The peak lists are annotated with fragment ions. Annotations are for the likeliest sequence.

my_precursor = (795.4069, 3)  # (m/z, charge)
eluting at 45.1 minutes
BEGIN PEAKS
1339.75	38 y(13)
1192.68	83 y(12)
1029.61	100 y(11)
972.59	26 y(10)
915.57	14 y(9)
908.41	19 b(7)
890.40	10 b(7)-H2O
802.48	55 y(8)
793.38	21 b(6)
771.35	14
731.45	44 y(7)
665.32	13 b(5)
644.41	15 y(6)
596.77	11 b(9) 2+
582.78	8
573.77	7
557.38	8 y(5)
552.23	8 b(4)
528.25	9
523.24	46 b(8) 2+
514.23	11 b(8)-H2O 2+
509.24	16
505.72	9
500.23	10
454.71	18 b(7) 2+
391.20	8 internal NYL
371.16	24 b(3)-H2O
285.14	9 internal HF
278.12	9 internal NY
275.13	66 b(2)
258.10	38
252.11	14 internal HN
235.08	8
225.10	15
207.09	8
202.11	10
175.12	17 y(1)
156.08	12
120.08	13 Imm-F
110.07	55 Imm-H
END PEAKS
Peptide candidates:
* HHNYLQN[+0.9840]HFYGGLASSALVVR (0.85)
* HHNYLQ[+0.9840]NHFYGGLASSALVVR (0.10)
Positional isomers that this scan does not fully resolve.
Chemical formula: C108H158N32O30 | Calculated mass: 2383.1822 Da | Bonds covered: 15 of 20 | Protein match: Amine oxidase [copper-containing] 2 (AOC2, O75106) | Protein positions: 437-457 | Order not fixed by the main ion series: N3-Y4, A17-V20

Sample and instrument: The biological material was derived from Homo sapiens. Digestion enzyme: trypsin. The method of fragmentation was HCD.